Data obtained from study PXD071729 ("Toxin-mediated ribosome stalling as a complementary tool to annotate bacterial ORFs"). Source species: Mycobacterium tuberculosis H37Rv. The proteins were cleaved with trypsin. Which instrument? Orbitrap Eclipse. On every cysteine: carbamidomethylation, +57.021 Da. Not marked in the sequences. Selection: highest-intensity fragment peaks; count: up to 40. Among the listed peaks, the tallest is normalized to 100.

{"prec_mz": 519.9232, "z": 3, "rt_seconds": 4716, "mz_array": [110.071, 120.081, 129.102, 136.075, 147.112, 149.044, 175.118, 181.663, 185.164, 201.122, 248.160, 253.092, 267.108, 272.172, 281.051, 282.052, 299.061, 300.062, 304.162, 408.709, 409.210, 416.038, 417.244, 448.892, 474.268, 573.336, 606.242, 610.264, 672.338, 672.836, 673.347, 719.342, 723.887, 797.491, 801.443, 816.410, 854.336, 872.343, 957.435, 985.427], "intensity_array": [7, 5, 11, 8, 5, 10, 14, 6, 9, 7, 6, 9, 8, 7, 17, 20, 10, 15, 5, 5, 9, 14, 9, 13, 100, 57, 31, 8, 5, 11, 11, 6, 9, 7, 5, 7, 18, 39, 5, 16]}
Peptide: EHPTYEDIVGLER
Estimated confidence: firm
Competing matches: none close
PTMs: none; Chemical formula: C68H104N18O24; Mass error: +0.4 ppm; Intensity explained: 59%; Neutral mass: 1556.748 Da
Peak identities:
imm. H 110.071
imm. Y 136.075
y1 175.118
b2 267.108
y2 304.162
y3 417.244
y4 474.268
y5 573.336
int. PTYED 606.242
b5-H2O 610.264
y7 801.443
b7-H2O 854.336
b7 872.343
a8 957.435
b8 985.427